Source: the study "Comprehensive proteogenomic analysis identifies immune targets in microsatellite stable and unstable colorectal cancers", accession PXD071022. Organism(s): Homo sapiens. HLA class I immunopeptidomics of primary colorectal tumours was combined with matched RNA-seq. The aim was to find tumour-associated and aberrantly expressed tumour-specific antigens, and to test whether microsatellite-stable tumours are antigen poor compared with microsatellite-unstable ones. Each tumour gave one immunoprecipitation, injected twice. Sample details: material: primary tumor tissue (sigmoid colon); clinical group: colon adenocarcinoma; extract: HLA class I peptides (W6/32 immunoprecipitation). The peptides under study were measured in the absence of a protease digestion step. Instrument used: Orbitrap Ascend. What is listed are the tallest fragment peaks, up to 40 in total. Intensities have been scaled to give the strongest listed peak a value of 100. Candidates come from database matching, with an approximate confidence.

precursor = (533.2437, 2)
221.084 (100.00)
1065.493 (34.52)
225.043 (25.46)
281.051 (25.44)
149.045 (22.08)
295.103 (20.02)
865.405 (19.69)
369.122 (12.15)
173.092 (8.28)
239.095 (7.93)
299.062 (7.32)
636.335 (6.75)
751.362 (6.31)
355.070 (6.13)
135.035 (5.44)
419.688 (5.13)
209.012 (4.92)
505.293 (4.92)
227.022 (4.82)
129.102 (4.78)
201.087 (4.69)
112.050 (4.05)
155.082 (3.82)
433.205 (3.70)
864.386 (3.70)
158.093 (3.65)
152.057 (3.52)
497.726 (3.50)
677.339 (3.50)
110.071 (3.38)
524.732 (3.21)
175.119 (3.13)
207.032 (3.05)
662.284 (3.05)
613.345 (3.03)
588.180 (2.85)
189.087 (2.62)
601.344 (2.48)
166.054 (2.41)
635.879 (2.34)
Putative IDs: {"AENDMAMKR": 0.99}
Monoisotopic mass: 1064.4743 Da | Error: -1.4 ppm | Backbone bonds with an ion: 6 of 8 | Protein's organism: Homo sapiens | Order taken from the database: A6-K8
Peak identities: y1-NH3 (158.093), a2 (173.092), y1 (175.119), b2 (201.087), y7++ (433.205), y8++ (497.726), y4 (505.293), precursor-NH3++ (524.732), y5 (636.335), y6 (751.362), y7 (865.405)